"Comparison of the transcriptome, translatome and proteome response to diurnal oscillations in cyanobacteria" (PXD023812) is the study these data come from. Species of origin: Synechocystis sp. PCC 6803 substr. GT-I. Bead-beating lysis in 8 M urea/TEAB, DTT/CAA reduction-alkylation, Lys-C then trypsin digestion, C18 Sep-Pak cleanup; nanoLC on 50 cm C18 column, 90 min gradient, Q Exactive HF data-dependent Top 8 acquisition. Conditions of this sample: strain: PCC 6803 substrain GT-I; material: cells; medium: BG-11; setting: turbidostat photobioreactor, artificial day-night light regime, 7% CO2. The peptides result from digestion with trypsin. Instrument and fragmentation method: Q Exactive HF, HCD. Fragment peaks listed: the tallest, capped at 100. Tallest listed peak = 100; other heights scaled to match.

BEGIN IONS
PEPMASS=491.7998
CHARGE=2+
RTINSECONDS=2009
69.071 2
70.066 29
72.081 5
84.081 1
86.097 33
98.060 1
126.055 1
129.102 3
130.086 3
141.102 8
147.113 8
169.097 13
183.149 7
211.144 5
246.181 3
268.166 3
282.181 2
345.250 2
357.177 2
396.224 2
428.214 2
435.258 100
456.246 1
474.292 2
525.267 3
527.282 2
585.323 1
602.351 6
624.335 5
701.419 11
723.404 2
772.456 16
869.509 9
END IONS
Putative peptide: IPAVQEVVK
Estimated confidence: 99%
Next best: -
Modifications: none
Monoisotopic mass: 981.5859 Da
Matched intensity: 97%
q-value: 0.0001
Taxon: Synechocystis sp.
Identified fragments: 70.066 immonium P; 72.081 immonium V; 84.081 immonium K-NH3; 86.097 immonium L/I; 129.102 y1-H2O; 130.086 y1-NH3; 141.102 int PA-CO; 147.113 y1; 169.097 int PA; 183.149 a2; 211.144 b2; 246.181 y2; 268.166 int PAV; 282.181 b3; 345.250 y3; 357.177 int VQE; 396.224 int PAVQ; 428.214 int AVQE; 435.258 y8++; 456.246 int VQEV; 474.292 y4; 525.267 int PAVQE; 585.323 y5-NH3; 602.351 y5; 624.335 int PAVQEV; 701.419 y6; 772.456 y7; 869.509 y8